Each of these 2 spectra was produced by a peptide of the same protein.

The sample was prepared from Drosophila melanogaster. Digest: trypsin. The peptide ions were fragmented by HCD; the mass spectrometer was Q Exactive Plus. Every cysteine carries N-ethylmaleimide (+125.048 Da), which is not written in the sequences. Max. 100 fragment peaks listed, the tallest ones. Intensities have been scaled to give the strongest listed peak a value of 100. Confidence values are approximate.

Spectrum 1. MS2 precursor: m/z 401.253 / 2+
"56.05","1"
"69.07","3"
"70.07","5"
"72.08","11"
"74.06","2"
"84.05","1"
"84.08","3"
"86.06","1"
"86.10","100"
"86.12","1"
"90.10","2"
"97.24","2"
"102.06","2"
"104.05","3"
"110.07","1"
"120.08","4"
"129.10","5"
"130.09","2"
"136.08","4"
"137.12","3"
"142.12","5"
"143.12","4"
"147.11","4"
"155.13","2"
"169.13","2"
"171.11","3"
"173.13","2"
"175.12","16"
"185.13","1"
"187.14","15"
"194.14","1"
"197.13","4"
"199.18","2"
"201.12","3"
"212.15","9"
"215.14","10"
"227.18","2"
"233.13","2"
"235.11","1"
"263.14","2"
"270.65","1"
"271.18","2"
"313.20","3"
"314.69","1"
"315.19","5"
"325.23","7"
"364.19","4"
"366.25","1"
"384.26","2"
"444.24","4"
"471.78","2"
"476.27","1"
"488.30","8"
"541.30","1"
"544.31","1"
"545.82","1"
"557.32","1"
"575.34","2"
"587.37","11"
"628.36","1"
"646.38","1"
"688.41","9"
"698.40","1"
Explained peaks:
m/z 72.08: immonium V
m/z 74.06: immonium T
m/z 86.10: immonium L/I
m/z 136.08: immonium Y
m/z 137.12: y1-H2O
m/z 143.12: int. LG-CO
m/z 155.13: y1
m/z 171.11: int. LG
m/z 173.13: int. TV-CO
m/z 187.14: a2
m/z 194.14: y2-H2O
m/z 197.13: b2-H2O
m/z 201.12: int. TV
m/z 212.15: y2
m/z 215.14: b2
m/z 263.14: int. VY
m/z 325.23: y3
m/z 364.19: int. TVY
m/z 488.30: y4
m/z 587.37: y5
m/z 688.41: y6
Interpretation: ITVYLGK[+8.0142], 0.99

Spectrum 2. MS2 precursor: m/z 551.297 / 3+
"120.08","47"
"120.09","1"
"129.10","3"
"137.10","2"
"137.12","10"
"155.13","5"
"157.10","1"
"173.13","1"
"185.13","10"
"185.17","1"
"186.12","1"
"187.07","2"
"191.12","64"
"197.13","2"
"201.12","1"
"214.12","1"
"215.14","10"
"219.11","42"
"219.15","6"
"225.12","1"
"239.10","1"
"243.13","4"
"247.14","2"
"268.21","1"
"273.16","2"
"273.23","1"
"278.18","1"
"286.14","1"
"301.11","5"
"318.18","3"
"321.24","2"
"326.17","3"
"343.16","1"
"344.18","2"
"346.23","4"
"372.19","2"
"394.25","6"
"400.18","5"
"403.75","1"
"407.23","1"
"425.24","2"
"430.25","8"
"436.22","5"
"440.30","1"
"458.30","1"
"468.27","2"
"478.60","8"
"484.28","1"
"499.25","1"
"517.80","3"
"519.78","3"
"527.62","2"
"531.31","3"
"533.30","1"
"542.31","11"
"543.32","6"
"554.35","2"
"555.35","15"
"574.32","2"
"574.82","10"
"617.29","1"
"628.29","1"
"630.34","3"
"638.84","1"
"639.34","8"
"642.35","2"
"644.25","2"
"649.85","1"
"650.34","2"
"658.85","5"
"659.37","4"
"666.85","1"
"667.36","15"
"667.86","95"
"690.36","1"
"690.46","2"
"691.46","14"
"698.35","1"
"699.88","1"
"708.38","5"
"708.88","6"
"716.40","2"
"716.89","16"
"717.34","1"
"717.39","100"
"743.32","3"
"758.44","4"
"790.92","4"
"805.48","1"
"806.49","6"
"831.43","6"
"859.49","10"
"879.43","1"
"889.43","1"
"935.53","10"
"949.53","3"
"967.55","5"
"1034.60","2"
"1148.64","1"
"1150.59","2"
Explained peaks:
m/z 120.08: immonium F
m/z 129.10: int. VG-CO
m/z 157.10: int. VG
m/z 185.13: y1
m/z 186.12: int. NV-CO
m/z 187.07: int. GE
m/z 191.12: a2
m/z 214.12: int. NV
m/z 219.11: b2
m/z 219.15: int. FV-CO
m/z 247.14: int. FV
m/z 278.18: y4 2+
m/z 286.14: int. VGE
m/z 301.11: int. GEN
m/z 318.18: b3
m/z 321.24: y2
m/z 343.16: int. ENV
m/z 346.23: y5 2+
m/z 400.18: int. VGEN
m/z 403.75: y6 2+
m/z 458.30: y3
m/z 468.27: y7 2+
m/z 478.60: y12 3+
m/z 517.80: y8 2+
m/z 527.62: y13 3+
m/z 555.35: y4
m/z 574.82: y9 2+
m/z 630.34: y10-H2O 2+
m/z 639.34: y10 2+
m/z 658.85: y11-H2O 2+
m/z 667.86: y11 2+
m/z 691.46: y5
m/z 708.38: y12-H2O 2+
m/z 708.88: y12-NH3 2+
m/z 717.39: y12 2+
m/z 790.92: y13 2+
m/z 806.49: y6
m/z 935.53: y7
m/z 1034.60: y8
m/z 1148.64: y9
Interpretation: AFVGENVEDK[+8.0142]PHK[+8.0142]R[+10.0083], 0.99

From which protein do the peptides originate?
Kurtz arrestin (krz, Q9V393).

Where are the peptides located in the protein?
ITVYLGK (59-65), AFVGENVEDKPHKR (188-201).

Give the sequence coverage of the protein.
The covered part amounts to 21 of 470 residues (4%).